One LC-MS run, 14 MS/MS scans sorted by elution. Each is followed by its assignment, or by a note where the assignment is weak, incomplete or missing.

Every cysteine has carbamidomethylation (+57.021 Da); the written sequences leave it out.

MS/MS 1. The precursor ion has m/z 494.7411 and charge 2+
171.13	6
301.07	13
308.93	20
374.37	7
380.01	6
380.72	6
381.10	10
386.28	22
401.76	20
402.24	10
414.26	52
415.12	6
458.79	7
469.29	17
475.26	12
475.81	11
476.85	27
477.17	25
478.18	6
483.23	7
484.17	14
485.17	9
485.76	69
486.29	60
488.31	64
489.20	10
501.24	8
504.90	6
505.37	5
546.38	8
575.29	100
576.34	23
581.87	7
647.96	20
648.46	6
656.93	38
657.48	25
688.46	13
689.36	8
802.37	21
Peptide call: GENLSPESR (prob. 99%)
Elemental formula: C39H65N13O17 | Observed mass: 987.468 Da | Residues whose order the peaks leave open: G1-E2, P6-R9
Ion assignments:
301.07,b3
386.28,a4
401.76,y7++
414.26,b4
415.12,b4 13C
483.23,b5-H2O
484.17,b5-NH3
485.76,precursor-H2O++
488.31,y4
489.20,y4 13C
501.24,b5
575.29,y5
576.34,y5 13C
688.46,y6
802.37,y7

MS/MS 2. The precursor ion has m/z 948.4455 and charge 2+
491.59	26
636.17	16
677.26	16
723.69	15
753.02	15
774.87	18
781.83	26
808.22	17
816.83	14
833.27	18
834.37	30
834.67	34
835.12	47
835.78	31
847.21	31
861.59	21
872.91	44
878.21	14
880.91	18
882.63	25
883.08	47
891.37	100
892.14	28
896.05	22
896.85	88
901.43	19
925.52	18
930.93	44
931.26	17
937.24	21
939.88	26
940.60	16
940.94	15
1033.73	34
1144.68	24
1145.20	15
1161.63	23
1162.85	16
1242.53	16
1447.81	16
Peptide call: FSSQGEVQGDTVDKQDR (prob. 90%)
Elemental formula: C77H122N24O32 | Observed mass: 1894.876 Da | Residues whose order the peaks leave open: F1-E6, G9-D10, T11-R17
Ion assignments:
636.17,b6
861.59,y7
939.88,precursor-H2O++
1033.73,y9
1144.68,y10-NH3
1161.63,y10

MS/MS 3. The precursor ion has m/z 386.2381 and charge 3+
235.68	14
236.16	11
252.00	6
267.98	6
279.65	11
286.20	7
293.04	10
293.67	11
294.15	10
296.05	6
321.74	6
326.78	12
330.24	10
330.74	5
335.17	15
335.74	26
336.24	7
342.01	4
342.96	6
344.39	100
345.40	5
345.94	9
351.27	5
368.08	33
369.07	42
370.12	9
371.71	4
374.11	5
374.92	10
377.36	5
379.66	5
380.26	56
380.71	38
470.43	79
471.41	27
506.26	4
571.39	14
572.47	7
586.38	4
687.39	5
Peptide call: QLIDTIPKTK (prob. 80%)
Observed mass: 1155.692 Da
Ion assignments:
286.20,b5++
293.67,y5++
335.17,y6-H2O++
344.39,y6++
380.26,precursor-H2O+++
470.43,b4
471.41,b4 13C
571.39,b5
572.47,b5 13C
586.38,y5
687.39,y6

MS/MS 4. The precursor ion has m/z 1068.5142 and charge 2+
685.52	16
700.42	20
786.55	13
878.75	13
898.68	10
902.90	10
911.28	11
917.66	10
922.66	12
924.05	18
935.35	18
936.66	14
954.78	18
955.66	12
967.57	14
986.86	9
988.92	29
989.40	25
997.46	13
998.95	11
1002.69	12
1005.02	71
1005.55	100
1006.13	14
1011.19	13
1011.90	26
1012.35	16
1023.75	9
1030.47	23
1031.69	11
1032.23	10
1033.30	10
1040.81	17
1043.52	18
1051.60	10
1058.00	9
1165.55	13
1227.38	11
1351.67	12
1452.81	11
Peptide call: SPFGSDASQKETDTPEAAVAK (prob. 90%)
Elemental formula: C90H142N24O36 | Observed mass: 2135.014 Da | Residues whose order the peaks leave open: S1-K10, T12-D13, P15-K21
Ion assignments:
685.52,y7
786.55,y8
1002.69,y10
1005.55,b10

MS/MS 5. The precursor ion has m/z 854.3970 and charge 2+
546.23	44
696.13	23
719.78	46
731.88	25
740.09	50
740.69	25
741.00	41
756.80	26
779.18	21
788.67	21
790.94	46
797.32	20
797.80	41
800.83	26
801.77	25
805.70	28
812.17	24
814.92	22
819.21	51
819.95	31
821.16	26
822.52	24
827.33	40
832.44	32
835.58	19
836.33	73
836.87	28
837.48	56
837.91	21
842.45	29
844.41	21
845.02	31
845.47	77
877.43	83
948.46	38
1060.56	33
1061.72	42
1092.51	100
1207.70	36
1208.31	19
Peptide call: GAVCLDGSAPAYHFDK (prob. 90%)
Elemental formula: C75H110N20O24S | Observed mass: 1706.779 Da | Residues whose order the peaks leave open: G1-L5, G7-S8, P10-Y12, H13-K16
Ion assignments:
546.23,y4
731.88,y13-H2O++
845.47,precursor-H2O++
877.43,y7
948.46,y8
1092.51,y10
1207.70,y11

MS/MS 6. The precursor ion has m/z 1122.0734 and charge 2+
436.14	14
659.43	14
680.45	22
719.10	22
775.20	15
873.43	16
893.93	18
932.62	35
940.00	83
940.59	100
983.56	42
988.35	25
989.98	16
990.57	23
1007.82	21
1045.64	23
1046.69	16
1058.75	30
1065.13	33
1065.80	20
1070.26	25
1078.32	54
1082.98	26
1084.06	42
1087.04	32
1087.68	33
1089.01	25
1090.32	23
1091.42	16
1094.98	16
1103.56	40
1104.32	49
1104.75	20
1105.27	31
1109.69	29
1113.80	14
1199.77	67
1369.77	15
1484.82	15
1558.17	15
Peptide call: NYSPPSIDAVGPIPTKESGASR (prob. 90%)
Elemental formula: C97H155N27O34 | Observed mass: 2242.132 Da | Residues whose order the peaks leave open: P4-I7, A9-V10, G11-P12, P14-R22
Ion assignments:
932.62,y9
940.00,y19++
983.56,y20++
1045.64,y10
1046.69,y10 13C
1065.13,y21++
1199.77,y12
1369.77,y14
1484.82,y15

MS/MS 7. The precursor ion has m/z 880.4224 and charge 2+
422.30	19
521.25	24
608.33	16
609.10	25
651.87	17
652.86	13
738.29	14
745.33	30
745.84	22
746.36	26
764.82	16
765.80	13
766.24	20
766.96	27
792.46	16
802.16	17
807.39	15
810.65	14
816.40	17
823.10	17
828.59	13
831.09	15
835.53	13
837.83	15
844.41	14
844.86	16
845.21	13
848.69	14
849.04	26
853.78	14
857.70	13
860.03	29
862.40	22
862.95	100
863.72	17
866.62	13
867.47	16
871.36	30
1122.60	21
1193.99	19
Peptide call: FGGM[Oxidation]ASADQSTGIVFGAK (prob. 90%)
Elemental formula: C76H118N20O26S | Observed mass: 1758.830 Da | Residues whose order the peaks leave open: F1-A7, D8-S10, T11-I13, F15-K18
Ion assignments:
422.30,y4
521.25,y5
792.46,y8
862.40,y9-NH3
871.36,precursor-H2O++
1122.60,y11

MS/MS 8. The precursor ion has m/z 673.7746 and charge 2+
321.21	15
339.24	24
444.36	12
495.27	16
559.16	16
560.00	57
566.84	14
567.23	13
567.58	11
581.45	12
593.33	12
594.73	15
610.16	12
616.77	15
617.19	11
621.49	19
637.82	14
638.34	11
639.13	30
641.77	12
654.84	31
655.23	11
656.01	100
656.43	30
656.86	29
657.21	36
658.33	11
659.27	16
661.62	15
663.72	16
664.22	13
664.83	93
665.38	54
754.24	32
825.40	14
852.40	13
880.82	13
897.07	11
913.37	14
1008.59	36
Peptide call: ISFSSAGSDGVCC (prob. 90%)
Elemental formula: C53H83N15O22S2 | Observed mass: 1345.535 Da | Residues whose order the peaks leave open: I1-S5, G7-S8, G10-V11
Ion assignments:
321.21,y2-H2O
339.24,y2
495.27,y4
593.33,b6
610.16,y5
664.83,precursor-H2O++
754.24,y7
825.40,y8
852.40,b9
1008.59,b11

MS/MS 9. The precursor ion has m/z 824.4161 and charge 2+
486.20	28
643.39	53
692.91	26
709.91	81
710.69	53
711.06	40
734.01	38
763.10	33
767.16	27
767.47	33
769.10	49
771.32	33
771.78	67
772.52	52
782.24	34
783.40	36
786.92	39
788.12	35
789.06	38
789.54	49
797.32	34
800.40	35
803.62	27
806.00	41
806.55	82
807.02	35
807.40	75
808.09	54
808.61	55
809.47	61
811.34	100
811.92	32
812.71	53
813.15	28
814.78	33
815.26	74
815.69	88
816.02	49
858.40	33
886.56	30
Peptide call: [Acetyl]-SVQEYLDKHMLSR (prob. 90%)
Elemental formula: C71H114N20O23S | Observed mass: 1646.818 Da | Residues whose order the peaks leave open: S1-E4, Y5-L6, H9-R13
Ion assignments:
486.20,b4
643.39,y5
771.32,y6
815.69,precursor-H2O++
886.56,y7

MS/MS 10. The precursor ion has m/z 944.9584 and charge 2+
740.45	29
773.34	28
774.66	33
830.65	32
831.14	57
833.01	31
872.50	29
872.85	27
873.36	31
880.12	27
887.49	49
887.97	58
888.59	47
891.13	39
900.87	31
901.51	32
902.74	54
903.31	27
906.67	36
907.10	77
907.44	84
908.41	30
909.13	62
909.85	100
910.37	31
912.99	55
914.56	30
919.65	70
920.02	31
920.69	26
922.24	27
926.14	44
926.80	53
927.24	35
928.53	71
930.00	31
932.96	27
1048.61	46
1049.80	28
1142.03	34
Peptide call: SYGSMDSLEPSKLFAEK (prob. 60%)
Observed mass: 1887.902 Da
Ion assignments:
919.65,y8
1048.61,y9
1049.80,y9 13C

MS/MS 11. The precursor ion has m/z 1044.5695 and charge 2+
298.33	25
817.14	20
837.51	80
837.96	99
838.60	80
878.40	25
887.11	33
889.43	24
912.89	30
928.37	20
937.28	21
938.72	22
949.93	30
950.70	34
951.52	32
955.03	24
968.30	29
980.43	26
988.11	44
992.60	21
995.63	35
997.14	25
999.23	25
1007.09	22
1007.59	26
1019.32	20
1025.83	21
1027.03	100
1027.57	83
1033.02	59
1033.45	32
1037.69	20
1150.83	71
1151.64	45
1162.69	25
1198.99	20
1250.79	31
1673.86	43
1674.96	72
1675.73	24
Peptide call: TLTVPVNNVISPSYEEVVK (prob. 90%)
Elemental formula: C94H154N22O31 | Observed mass: 2087.124 Da | Residues whose order the peaks leave open: T1-T3, P5-V9, P12-K19
Ion assignments:
298.33,b3-H2O
837.51,y15++
878.40,y16-H2O++
887.11,y16++
938.72,b9
950.70,y8
1037.69,y9
1150.83,y10
1151.64,y10 13C
1673.86,y15

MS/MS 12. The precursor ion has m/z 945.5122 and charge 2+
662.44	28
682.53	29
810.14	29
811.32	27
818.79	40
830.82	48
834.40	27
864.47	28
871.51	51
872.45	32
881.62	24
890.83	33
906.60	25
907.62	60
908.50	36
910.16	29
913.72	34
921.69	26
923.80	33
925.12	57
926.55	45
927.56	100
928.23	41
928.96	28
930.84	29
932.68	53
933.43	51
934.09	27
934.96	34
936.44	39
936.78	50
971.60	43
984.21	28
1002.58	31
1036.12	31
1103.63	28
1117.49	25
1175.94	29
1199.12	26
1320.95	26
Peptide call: EAKEYGLIDGVIMNPLK (prob. 60%)
Observed mass: 1889.010 Da
Ion assignments:
871.51,y8
872.45,y8 13C
936.78,precursor-H2O++

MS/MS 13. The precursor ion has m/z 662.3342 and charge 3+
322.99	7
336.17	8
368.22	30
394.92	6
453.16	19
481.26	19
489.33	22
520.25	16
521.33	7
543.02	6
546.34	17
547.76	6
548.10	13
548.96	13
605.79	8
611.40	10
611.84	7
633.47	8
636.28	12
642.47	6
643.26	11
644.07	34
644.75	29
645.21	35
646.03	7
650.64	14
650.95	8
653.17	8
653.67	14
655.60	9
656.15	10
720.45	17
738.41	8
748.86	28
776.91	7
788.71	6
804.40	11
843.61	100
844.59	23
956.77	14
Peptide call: ALAYDMVYNGVEIGGGSLR (prob. 60%)
Observed mass: 1983.981 Da
Ion assignments:
394.92,y8++
489.33,y5
546.34,y6
611.40,y12++
642.47,y7-NH3
720.45,b13++
748.86,b14++

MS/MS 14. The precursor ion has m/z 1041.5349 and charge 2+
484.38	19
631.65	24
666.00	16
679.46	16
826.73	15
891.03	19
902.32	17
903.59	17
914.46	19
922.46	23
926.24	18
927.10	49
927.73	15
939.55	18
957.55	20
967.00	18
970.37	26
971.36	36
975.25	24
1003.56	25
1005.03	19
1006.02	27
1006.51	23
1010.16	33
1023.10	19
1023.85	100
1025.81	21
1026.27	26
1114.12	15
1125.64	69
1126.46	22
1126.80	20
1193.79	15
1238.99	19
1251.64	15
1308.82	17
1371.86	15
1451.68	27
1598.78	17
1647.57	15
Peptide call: ASSGPDLSEIPNPADFPVIR (prob. 90%)
Elemental formula: C92H144N24O31 | Observed mass: 2081.055 Da | Residues whose order the peaks leave open: S2-I10, P11-N12, P13-D15, P17-R20
Ion assignments:
484.38,y4
631.65,y5
914.46,y8
939.55,b10-H2O
957.55,b10
1006.02,y19++
1125.64,y10
1126.46,y10 13C
1451.68,b15
1598.78,b16

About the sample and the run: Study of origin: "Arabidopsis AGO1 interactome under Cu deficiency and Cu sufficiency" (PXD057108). Taxon: Arabidopsis thaliana. Experimental condition: strain: Col-0; material: seedlings; time: 12 days growth; extract: Strep-Tactin affinity purification of TST-AGO1 complexes. Peptides were generated by digestion with trypsin. MS2 spectra: CID, acquired on Orbitrap Fusion. MS2 resolution: low (0.5 m/z tolerance).